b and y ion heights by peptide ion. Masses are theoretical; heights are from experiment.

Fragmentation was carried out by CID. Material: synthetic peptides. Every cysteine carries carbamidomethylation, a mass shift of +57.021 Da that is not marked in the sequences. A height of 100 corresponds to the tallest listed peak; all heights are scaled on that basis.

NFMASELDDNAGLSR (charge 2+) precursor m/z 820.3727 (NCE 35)
262.151; 37.7 (y2)
366.685; 1.3 (y7++)
375.235; 15.6 (y3)
393.159; 33.8 (b3)
432.257; 33.8 (y4)
464.196; 18.2 (b4)
503.294; 26.0 (y5)
545.262; 2.6 (y10++)
551.228; 11.7 (b5)
588.778; 2.6 (y11++)
617.337; 22.1 (y6)
624.297; 5.2 (y12++)
680.271; 28.6 (b6)
689.817; 50.6 (y13++)
732.363; 35.1 (y7)
763.351; 18.2 (y14++)
793.355; 49.3 (b7)
847.390; 100.0 (y8)
908.382; 19.5 (b8)
960.474; 74.0 (y9)
1023.409; 13.0 (b9)
1089.517; 32.5 (y10)
1137.452; 7.8 (b10)
1176.549; 70.1 (y11)
1208.489; 29.9 (b11)
1247.586; 52.0 (y12)
1265.510; 10.4 (b12)
1378.627; 53.2 (y13)
1465.626; 10.4 (b14)

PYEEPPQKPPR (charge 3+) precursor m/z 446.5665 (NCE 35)
136.589; 2.0 (y2++)
261.123; 11.0 (b2)
361.719; 3.0 (y6++)
369.224; 16.0 (y3)
390.166; 4.0 (b3)
410.245; 95.0 (y7++)
474.767; 8.0 (y8++)
497.319; 5.0 (y4)
519.209; 14.0 (b4)
539.288; 74.0 (y9++)
616.261; 3.0 (b5)
620.820; 100.0 (y10++)
625.378; 2.0 (y5)
722.431; 2.0 (y6)
819.484; 2.0 (y7)
841.373; 4.0 (b7)

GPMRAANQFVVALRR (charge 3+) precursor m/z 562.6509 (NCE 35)
175.119; 18.0 (y1)
222.656; 1.0 (y3++)
257.134; 2.0 (b5++)
258.174; 4.0 (y4++)
286.122; 2.0 (b3)
307.708; 6.0 (y5++)
331.220; 4.0 (y2)
349.674; 4.0 (b7++)
357.243; 7.0 (y6++)
413.703; 11.0 (b8++)
430.777; 20.0 (y7++)
442.223; 28.0 (b4)
444.304; 11.0 (y3)
487.237; 14.0 (b9++)
494.806; 3.0 (y8++)
513.260; 6.0 (b5)
515.341; 24.0 (y4)
536.771; 17.0 (b10++)
551.828; 7.0 (y9++)
584.297; 10.0 (b6)
586.306; 4.0 (b11++)
587.346; 19.0 (y10++)
614.410; 42.0 (y5)
621.824; 2.0 (b12++)
622.865; 29.0 (y11++)
678.366; 6.0 (b13++)
698.340; 11.0 (b7)
700.915; 4.0 (y12++)
713.478; 15.0 (y6)
756.417; 100.0 (b14++)
766.436; 11.0 (y13++)
814.962; 2.0 (y14++)
826.399; 19.0 (b8)
860.547; 4.0 (y7)
973.467; 13.0 (b9)
1072.536; 8.0 (b10)
1171.604; 2.0 (b11)
1242.641; 2.0 (b12)
1355.725; 1.0 (b13)